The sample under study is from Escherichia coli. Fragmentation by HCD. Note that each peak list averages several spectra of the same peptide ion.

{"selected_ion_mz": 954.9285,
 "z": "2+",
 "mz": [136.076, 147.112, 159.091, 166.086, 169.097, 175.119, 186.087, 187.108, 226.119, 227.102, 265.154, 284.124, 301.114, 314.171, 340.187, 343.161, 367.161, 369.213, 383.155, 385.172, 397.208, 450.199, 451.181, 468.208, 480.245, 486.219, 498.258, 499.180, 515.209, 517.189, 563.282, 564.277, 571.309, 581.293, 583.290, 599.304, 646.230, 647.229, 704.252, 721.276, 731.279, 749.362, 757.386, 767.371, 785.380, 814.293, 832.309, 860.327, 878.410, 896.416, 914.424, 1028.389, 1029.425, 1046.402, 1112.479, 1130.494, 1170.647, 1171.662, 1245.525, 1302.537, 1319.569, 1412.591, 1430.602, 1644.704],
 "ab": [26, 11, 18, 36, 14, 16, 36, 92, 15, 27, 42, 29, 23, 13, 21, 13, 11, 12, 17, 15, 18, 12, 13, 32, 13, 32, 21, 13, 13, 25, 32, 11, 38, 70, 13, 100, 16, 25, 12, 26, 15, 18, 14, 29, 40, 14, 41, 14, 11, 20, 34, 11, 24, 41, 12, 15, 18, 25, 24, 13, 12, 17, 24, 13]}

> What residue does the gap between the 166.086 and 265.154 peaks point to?
The separation is 99.068, consistent with valine (V) at residue mass 99.068.

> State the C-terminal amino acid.
Phenylalanine (F)

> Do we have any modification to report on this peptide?
No modifications to list.

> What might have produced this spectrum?
TTGPEIWEDTDGQVDVF
Probability: 99%

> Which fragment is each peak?
599.304 -> b(6), 581.293 -> b(6)-H2O, 265.154 -> y(2), 785.380 -> b(7), 571.309 -> a(6), 166.086 -> y(1), 914.424 -> b(8), 468.208 -> b(5)-H2O, 486.219 -> b(5), 284.124 -> GPE internal, 767.371 -> b(7)-H2O, 1245.525 -> b(11), 1430.602 -> b(13), 301.114 -> DGQ internal, 340.187 -> PEI internal, 896.416 -> b(8)-H2O, 159.091 -> immonium W, 397.208 -> GPEI internal, 1412.591 -> b(13)-H2O, 1130.494 -> b(10), 385.172 -> TGPE internal, 757.386 -> a(7), 1644.704 -> b(15), 343.161 -> QVD internal, 314.171 -> VDV internal, 1302.537 -> b(12), 1112.479 -> b(10)-H2O

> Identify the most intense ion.
At m/z 599.304 the ion is b(6), which denotes the first 6 residues (TTGPEI), charge 1+.

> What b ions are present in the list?
b5, b6, b7, b8, b10, b11, b12, b13 and b15.

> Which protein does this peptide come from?
Cysteine synthase A (cysK, P0ABK5), residues 156 to 172.

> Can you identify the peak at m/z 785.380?
That peak, m/z 785.380, is b(7): the first 7 residues (TTGPEIW), charge 1+.